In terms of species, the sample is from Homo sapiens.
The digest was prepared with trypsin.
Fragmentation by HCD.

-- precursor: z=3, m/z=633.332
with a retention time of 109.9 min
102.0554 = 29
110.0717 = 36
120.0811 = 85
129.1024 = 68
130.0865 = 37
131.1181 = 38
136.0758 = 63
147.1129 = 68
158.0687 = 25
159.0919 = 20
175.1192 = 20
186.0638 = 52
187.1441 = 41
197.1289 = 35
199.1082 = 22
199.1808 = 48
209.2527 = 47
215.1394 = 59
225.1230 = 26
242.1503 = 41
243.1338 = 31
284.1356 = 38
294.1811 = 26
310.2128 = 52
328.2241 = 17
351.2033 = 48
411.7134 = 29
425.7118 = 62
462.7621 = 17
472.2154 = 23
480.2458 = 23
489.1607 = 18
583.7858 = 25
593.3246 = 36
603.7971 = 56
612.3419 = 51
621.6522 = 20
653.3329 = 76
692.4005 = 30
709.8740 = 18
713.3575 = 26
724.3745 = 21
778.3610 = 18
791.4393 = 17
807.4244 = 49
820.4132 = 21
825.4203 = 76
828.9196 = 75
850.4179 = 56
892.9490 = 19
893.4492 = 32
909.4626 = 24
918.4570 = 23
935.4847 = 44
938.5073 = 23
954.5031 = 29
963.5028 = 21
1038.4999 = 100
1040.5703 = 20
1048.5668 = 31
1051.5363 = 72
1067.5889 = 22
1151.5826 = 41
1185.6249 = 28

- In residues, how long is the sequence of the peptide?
  Residue count: 16.

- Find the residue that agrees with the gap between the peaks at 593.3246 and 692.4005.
  The distance between the peaks is 99.0759, which fits the residue mass of valine (V), 99.0684.

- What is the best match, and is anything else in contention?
  LQAERN[Deamidated]HLQDVLEGFK
Probability correct: 99%

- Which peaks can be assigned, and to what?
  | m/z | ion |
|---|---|
| 120.0811 | imm. F |
| 653.3329 | b11++ |
| 828.9196 | y14++ |
| 147.1129 | y1 |
| 129.1024 | y1-H2O |
| 425.7118 | b7++ |
| 215.1394 | internal-LE-CO |
| 850.4179 | b7 |
| 603.7971 | b10++ |
| 807.4244 | y7 |
| 351.2033 | y3 |
| 935.4847 | y8 |
| 242.1503 | b2 |
| 130.0865 | y1-NH3 |
| 593.3246 | y5 |
| 110.0717 | imm. H |
| 893.4492 | y15++ isotope |
| 1048.5668 | y9 |
| 243.1338 | internal-LE |
| 692.4005 | y6 |
| 102.0554 | imm. E |
| 1185.6249 | y10 |
| 294.1811 | y2 |
| 713.3575 | b6 |
| 225.1230 | b2-NH3 |
| 918.4570 | y8-NH3 |
| 472.2154 | internal-AERN[Deamidated] |
| 480.2458 | y4 |
| 820.4132 | y14-NH3++ |
| 963.5028 | b8 |
| 892.9490 | y15++ |
| 709.8740 | b12++ |

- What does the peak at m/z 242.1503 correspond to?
  m/z: 242.1503 | Ion: b2 | Description: the first 2 residues (LQ), charge 1+